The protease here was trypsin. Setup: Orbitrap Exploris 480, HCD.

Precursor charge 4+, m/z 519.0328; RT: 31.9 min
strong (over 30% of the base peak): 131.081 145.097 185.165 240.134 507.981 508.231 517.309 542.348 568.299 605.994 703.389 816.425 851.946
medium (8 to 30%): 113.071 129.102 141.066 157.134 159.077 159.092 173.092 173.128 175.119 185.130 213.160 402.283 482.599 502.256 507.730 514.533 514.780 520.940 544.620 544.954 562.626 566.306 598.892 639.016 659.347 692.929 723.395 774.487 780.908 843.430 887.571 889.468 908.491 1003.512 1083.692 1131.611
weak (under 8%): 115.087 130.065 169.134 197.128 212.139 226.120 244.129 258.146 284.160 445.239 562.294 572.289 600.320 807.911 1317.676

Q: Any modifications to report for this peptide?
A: No.

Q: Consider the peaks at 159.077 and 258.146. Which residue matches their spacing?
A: A residue mass of 99.068, that of valine (V), matches the observed gap of 99.069.

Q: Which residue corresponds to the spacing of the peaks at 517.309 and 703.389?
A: The interval measures 186.080 and matches tryptophan (W), residue mass 186.079.

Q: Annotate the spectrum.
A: 131.081: a2, 141.066: b2-18, 157.134: int(IA-28), 159.077: b2, 159.092: imm W, 175.119: y1, 185.130: int(IA), 185.165: int(VI-28), 213.160: int(VI), 240.134: b3-18, 244.129: int(DK), 258.146: b3, 402.283: y3, 445.239: y6^2+, 482.599: y10^3+, 502.256: y7^2+, 514.533: p-18^4+, 514.780: p-17^4+, 517.309: y4, 520.940: y11^3+, 544.620: y12^3+, 544.954: y12^3+ isotope, 566.306: y8^2+, 568.299: y13^3+, 605.994: y14^3+, 639.016: y15^3+, 659.347: y9^2+, 703.389: y5, 723.395: y10^2+, 780.908: y11^2+, 807.911: y12-17^2+, 816.425: y12^2+, 843.430: y13-17^2+, 851.946: y13^2+, 889.468: y6, 908.491: y14^2+, 1003.512: y7, 1131.611: y8, 1317.676: y9

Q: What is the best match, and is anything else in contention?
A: GTVIAADKWKNWWDKVR
Chance of being right: 0.99

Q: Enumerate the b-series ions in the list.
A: b2 and b3.

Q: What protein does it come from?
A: GreA/GreB family elongation factor (Amuc_0531, B2UNZ9), residues 125 to 141.